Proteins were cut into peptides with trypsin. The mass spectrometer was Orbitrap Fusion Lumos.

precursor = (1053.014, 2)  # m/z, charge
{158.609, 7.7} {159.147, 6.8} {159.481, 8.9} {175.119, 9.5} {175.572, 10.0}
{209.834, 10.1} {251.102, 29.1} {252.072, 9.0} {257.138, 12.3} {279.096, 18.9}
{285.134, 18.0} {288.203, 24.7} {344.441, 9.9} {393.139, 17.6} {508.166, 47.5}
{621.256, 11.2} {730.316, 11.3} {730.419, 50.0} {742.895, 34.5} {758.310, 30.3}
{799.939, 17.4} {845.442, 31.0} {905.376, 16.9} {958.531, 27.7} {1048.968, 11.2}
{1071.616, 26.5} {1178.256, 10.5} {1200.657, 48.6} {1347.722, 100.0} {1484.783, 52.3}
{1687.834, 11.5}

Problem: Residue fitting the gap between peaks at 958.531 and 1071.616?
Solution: Taking the difference yields 113.085, in agreement with leucine or isoleucine (L/I), residue mass 113.084.

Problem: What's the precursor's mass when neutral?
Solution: Evaluating 2 × (m/z − 1.00728) gives 2104.013 Da.

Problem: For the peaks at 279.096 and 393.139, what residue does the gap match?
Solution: A difference of 114.043 is observed; it matches asparagine (N), residue mass 114.043.

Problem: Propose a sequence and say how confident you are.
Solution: DYNDIHFELIDQKGEIR (prob. 0.99)

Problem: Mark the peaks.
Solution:
* 175.12 = y1
* 288.20 = y2
* 730.42 = y6
* 845.44 = y7
* 958.53 = y8
* 1071.62 = y9
* 1200.66 = y10
* 1347.72 = y11
* 1484.78 = y12
* 742.90 = y12 2+
* 279.10 = b2
* 393.14 = b3
* 508.17 = b4
* 621.26 = b5
* 758.31 = b6
* 905.38 = b7
* 251.10 = a2
* 730.32 = a6
* 257.14 = int HF-CO
* 285.13 = int HF

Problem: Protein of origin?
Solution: 4Fe-4S ferredoxin, iron-sulfur binding domain protein (Fjoh_2539, A5FGW2), residues 396 to 412.

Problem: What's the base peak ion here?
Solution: That peak, m/z 1347.722, is y11: the last 11 residues (FELIDQKGEIR), charge 1+.